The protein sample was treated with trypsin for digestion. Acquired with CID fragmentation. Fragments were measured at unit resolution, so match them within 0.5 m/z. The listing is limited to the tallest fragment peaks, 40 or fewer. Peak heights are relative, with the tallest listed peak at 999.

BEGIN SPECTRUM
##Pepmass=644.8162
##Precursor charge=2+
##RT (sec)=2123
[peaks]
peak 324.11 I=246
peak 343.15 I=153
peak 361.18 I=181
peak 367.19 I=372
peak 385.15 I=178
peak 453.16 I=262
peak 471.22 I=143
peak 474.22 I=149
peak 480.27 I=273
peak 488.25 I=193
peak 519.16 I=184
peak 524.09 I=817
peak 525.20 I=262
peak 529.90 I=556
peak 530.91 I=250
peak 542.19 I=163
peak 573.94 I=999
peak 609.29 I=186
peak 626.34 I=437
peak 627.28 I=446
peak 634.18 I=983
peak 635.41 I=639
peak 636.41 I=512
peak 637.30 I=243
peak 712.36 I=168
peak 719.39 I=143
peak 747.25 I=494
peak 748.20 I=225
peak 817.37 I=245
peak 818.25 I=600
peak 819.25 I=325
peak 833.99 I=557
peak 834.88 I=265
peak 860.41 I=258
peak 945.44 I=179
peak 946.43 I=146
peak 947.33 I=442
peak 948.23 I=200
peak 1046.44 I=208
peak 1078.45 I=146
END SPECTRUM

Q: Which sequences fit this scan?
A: ELVEAIDEENK
How sure: 99%

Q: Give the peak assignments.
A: 519.16 (y4+); 634.18 (y5+); 747.25 (y6+); 818.25 (y7+); 947.33 (y8+); 474.22 (y8++); 1046.44 (y9+); 471.22 (b4+); 542.19 (b5+); 324.11 (b3-H2O+); 453.16 (b4-H2O+); 748.20 (y6+ isotope); 819.25 (y7+ isotope); 948.23 (y8+ isotope)

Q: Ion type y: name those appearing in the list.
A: y4, y5, y6, y7, y8 and y9.

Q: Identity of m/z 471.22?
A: m/z 471.22 is identified as b4+, representing the first 4 residues (ELVE), charge 1+.

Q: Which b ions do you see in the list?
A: b4 and b5.